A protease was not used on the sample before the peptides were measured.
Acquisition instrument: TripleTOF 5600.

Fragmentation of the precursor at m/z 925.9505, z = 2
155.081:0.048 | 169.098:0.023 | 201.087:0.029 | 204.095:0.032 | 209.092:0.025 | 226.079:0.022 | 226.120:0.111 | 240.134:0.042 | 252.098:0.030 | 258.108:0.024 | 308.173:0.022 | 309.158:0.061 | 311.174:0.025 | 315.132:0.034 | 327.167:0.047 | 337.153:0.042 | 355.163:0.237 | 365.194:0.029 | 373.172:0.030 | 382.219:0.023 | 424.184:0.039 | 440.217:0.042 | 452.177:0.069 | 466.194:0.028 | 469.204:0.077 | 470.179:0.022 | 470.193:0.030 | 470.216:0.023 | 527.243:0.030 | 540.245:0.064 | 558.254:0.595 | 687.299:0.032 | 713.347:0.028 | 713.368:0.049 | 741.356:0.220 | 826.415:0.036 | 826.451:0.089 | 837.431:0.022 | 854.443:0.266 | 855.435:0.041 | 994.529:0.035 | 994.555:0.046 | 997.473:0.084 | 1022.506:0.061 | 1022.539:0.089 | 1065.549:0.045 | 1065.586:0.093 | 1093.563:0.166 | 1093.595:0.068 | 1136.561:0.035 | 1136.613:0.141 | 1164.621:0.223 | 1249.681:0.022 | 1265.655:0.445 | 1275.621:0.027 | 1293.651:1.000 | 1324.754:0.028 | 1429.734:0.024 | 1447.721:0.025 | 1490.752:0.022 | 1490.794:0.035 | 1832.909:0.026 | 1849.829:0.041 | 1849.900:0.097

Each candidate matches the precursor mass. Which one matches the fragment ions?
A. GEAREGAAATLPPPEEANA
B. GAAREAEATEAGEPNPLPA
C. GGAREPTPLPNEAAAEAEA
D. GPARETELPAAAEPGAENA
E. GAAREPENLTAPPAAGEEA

GPARETELPAAAEPGAENA, listed as D. Matched b and y ions per candidate: 3 for A, 1 for B, 0 for C, 14 for D and 2 for E.

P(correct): 99%
Explained peaks:
| m/z | ion |
|---|---|
| 1293.651 | b13 |
| 558.254 | y6 |
| 1265.655 | a13 |
| 854.443 | b8 |
| 355.163 | int. AEPG |
| 1164.621 | b12 |
| 741.356 | b7 |
| 1093.563 | b11 |
| 1136.613 | a12 |
| 226.120 | b3 |
| 1022.539 | b10 |
| 826.451 | a8 |
| 997.473 | y11 |
| 469.204 | int. PGAEN |
| 540.245 | y6-H2O |
| 155.081 | b2 |
| 240.134 | int. PAA |
| 440.217 | int. PAAAE |
| 315.132 | y3-H2O |
| 687.299 | y7 |
| 204.095 | y2 |
| 201.087 | int. AE |
| 365.194 | b4-NH3 |
| 1275.621 | b13-H2O |
| 1447.721 | b15 |
| 311.174 | int. PAAA |
| 258.108 | int. GAE |
| 1429.734 | b15-H2O |
| 169.098 | int. PA |
| 382.219 | b4 |
| 837.431 | b8-NH3 |